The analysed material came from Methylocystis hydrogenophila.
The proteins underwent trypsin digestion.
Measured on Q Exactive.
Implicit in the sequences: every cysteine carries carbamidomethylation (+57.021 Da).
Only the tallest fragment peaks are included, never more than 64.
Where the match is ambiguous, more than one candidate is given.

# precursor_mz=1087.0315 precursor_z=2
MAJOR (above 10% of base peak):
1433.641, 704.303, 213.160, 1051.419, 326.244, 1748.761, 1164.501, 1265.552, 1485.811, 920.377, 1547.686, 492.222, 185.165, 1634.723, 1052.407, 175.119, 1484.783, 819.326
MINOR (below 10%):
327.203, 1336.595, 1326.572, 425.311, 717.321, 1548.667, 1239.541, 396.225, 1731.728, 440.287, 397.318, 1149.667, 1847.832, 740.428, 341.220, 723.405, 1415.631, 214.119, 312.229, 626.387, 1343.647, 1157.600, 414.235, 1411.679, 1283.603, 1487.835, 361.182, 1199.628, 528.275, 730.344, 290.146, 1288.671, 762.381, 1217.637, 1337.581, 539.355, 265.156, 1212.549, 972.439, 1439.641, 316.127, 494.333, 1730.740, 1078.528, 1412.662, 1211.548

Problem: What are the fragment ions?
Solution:
mz,ion
175.119,y1
290.146,y2
361.182,y3
492.222,y4
704.303,y6
819.326,y7
920.377,y8
1051.419,y9
1164.501,y10
1265.552,y11
1336.595,y12
1433.641,y13
717.321,y13(2+)
1547.686,y14
1634.723,y15
1748.761,y16
1847.832,y17
213.160,b2
326.244,b3
425.311,b4
539.355,b5
626.387,b6
740.428,b7
1415.631,y13-H2O
1730.740,y16-H2O
1731.728,y16-NH3
972.439,y18-NH3(2+)
723.405,b7-NH3
185.165,a2
397.318,a4
1078.528,parent-NH3(2+)
214.119,int. VN
312.229,int. VLV
316.127,int. NSN
327.203,int. LVN
414.235,int. LVNS

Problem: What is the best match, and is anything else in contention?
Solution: IVLVNSNPATIMTDPDMADR (near certain, 99%)

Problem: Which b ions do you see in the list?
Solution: b2, b3, b4, b5, b6 and b7.

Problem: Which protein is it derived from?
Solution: Carbamoyl phosphate synthase large chain (carB, A0A3G8M6W3, Methylocystis rosea), residues 44 to 63.

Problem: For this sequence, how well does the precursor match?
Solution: By calculation the m/z is 1087.0350, which means an error of -3.2 ppm.

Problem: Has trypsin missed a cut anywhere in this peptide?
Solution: None were missed.